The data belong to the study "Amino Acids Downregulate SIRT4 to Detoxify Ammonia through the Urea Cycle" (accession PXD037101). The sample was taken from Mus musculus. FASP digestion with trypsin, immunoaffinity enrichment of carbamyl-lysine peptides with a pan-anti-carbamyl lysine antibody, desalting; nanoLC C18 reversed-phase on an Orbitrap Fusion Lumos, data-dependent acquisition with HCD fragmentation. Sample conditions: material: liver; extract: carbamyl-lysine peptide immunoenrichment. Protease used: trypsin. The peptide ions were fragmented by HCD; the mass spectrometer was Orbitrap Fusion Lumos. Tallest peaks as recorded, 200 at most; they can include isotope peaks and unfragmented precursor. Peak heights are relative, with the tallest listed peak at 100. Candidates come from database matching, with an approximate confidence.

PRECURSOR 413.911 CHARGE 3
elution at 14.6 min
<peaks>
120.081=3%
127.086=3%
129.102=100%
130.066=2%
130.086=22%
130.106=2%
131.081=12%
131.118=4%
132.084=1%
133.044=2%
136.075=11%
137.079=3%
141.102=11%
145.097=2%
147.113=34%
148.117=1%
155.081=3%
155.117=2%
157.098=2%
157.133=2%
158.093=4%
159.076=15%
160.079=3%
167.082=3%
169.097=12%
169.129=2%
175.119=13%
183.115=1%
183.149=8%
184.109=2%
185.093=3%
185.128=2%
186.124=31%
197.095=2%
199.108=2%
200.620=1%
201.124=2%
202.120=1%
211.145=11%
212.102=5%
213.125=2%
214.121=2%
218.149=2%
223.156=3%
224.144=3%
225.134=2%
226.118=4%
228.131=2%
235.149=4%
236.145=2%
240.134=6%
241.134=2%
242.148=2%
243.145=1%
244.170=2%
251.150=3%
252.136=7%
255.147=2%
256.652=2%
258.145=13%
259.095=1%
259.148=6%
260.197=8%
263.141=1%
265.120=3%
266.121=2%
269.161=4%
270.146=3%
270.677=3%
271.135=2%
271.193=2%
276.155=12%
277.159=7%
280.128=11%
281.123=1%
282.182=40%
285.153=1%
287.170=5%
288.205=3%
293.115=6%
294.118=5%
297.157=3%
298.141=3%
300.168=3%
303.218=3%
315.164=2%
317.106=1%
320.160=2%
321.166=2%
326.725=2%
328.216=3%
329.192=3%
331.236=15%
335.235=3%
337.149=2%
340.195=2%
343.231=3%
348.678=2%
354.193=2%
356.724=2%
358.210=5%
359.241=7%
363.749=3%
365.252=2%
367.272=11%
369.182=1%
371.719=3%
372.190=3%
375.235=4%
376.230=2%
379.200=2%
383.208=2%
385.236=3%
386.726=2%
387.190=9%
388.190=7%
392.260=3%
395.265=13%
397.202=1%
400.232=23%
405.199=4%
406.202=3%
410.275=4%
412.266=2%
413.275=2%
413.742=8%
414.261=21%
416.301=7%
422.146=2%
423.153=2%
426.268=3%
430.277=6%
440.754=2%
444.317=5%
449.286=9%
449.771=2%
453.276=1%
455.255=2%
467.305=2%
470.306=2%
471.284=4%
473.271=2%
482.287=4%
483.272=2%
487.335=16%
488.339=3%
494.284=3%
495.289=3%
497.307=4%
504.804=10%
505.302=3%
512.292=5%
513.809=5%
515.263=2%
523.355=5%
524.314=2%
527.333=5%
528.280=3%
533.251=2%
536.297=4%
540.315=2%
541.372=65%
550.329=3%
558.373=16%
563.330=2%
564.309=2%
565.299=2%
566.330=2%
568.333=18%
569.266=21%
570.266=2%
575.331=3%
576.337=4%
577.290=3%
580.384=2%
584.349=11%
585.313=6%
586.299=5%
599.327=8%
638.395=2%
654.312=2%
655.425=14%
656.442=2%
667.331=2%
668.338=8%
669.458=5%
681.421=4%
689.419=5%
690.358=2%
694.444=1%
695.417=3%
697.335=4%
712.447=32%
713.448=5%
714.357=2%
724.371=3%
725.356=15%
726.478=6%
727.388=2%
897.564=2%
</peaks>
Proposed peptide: GGVEK[+57.0215]GPAALRK
How sure: good, 90%
Alternative assignments: none
Backbone bonds with an ion: 9 of 11
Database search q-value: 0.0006
Source protein: Arginase-1 (Arg1, Q61176)
Neutral mass: 1238.711 Da
Order taken from the database: G1-V3
Peak identities:
129.102,y1-H2O
130.086,y1-NH3
130.106,y1-H2O M+1
147.113,y1
148.117,y1 M+1
186.124,a3
214.121,b3
226.118,internal GPA
240.134,internal PAA
241.134,internal PAA M+1
244.170,y4++
297.157,internal GPAA
303.218,y2
328.216,y6++
340.195,internal K[+57.0215]GP
356.724,y7++
372.190,internal EK[+57.0215]G
412.266,internal AALR
416.301,y3
449.286,y8++
470.306,y4-NH3
487.335,y4
488.339,y4 M+1
504.804,y9-H2O++
505.302,y9-H2O++ M+1
513.809,y9++
528.280,b5
558.373,y5
638.395,y6-NH3
655.425,y6
695.417,y7-NH3
712.447,y7
713.448,y7 M+1
897.564,y8